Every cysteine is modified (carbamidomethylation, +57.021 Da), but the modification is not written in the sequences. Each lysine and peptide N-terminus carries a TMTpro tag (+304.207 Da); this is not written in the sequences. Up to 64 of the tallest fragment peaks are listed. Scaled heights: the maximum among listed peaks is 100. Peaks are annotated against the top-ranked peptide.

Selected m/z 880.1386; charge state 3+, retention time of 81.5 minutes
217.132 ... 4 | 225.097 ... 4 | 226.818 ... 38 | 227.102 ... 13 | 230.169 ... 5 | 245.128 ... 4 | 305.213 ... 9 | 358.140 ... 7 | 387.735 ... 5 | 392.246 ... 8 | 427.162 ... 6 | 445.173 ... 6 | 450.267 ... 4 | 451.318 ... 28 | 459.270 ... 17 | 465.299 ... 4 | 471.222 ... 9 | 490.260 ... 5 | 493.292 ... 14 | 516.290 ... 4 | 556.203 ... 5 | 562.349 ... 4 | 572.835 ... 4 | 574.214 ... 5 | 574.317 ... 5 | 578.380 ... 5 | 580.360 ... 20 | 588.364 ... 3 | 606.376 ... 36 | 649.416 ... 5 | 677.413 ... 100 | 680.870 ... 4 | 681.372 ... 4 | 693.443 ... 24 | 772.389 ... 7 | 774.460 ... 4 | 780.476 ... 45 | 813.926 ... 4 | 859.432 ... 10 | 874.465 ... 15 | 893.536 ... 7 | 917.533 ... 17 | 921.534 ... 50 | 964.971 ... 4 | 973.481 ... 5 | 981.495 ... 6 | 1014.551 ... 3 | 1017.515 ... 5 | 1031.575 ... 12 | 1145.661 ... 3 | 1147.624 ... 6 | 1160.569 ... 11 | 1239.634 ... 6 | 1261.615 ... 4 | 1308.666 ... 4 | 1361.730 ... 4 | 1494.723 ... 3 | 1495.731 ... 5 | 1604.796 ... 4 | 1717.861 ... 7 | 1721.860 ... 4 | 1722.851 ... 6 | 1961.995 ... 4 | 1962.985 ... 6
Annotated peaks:
mz,ion
677.413,b4+
921.534,b6+
780.476,y4+
606.376,b3+
451.318,y1+
693.443,y3+
580.360,y2+
459.270,y5++
917.533,y5+
874.465,precursor-NH3+++
493.292,b2+
227.102,int. PE
1031.575,y6+
859.432,y12++
305.213,intact tag
471.222,int. PFPE
392.246,b1+
1717.861,y12+
893.536,a6+
358.140,int. PEM
981.495,y14++
445.173,int. PEMS
1147.624,b8+
1722.851,b13+ isotope
1962.985,y14+ isotope
1495.731,b11+ isotope
973.481,b15++
578.380,a3+
649.416,a4+
574.214,int. PEMSE
217.132,int. PF-CO
245.128,int. PF
225.097,int. HS
516.290,y6++
1961.995,y14+
681.372,y9++ isotope
450.267,y5-H2O++
680.870,y9++
964.971,b15-NH3++
562.349,y2-H2O+
774.460,b5+
1721.860,b13+
465.299,a2+
572.835,y7++
588.364,b3-H2O+
1494.723,b11+
1014.551,y6-NH3+
Candidate: STLAPFPEMSELNHSLEK [secure]
PTMs: only the fixed ones; Elemental formula: C105[13C]14H190N24[15N]4O36S; Calculated mass: 2637.3969 Da; Error: -1.1 ppm; Share of listed intensity explained: 82%; Backbone bonds with an ion: 15 of 17; Protein match: Corrinoid adenosyltransferase (Bd1602, Q6MMM3); Location: 62-79; Organism: Bdellovibrio bacteriovorus; Order not fixed by the main ion series: P7-E8, S10-E11

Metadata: The sample was taken from Bdellovibrio bacteriovorus HD100. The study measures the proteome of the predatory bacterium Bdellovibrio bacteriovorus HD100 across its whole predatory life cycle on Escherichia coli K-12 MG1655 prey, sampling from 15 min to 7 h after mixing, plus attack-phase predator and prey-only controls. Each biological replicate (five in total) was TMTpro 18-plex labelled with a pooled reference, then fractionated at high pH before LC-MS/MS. The protein sample was treated with trypsin for digestion. Analysis was carried out on Orbitrap Fusion Lumos.